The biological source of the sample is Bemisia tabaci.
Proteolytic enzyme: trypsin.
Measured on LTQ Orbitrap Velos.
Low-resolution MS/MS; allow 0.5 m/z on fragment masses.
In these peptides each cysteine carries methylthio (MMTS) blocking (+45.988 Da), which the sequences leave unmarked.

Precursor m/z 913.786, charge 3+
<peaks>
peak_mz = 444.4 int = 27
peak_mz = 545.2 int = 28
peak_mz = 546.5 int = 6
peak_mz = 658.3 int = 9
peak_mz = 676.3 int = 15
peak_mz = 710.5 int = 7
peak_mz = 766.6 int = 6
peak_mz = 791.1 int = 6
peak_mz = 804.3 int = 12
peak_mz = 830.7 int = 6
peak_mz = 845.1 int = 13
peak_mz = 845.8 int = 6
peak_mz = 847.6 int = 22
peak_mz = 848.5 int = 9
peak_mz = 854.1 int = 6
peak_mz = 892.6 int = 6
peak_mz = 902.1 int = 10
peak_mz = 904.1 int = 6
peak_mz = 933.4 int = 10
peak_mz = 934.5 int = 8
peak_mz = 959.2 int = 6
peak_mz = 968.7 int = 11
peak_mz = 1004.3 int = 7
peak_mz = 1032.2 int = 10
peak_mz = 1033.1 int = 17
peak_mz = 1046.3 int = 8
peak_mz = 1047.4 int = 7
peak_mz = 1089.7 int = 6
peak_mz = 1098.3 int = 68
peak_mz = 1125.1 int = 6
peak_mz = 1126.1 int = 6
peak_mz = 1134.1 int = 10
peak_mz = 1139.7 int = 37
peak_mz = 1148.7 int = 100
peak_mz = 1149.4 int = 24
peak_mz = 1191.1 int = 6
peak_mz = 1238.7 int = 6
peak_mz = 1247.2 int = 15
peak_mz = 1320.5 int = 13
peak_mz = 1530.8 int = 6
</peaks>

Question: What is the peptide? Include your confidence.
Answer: VFLIFDGIHYDPLYLEQMTPDGR (secure, 99%)

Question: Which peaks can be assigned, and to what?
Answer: 444.4 is y4 | 545.2 is y5 | 658.3 is y6-H2O | 676.3 is y6 | 710.5 is y12^2+ | 804.3 is y7 | 847.6 is b14^2+ | 904.1 is b15^2+ | 933.4 is y8 | 934.5 is y8 M+1 | 968.7 is b16^2+ | 1046.3 is y9 | 1047.4 is y9 M+1 | 1098.3 is b18^2+ | 1125.1 is y19-H2O^2+ | 1134.1 is y19^2+ | 1139.7 is b19-H2O^2+ | 1148.7 is b19^2+ | 1191.1 is y20^2+ | 1247.2 is y21^2+ | 1320.5 is b11 or y22^2+ | 1530.8 is b13

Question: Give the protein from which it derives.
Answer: Ubiquitin thioesterase OTU (BEMITA_LOCUS14049, A0A9P0FAW6), residues 218 to 240.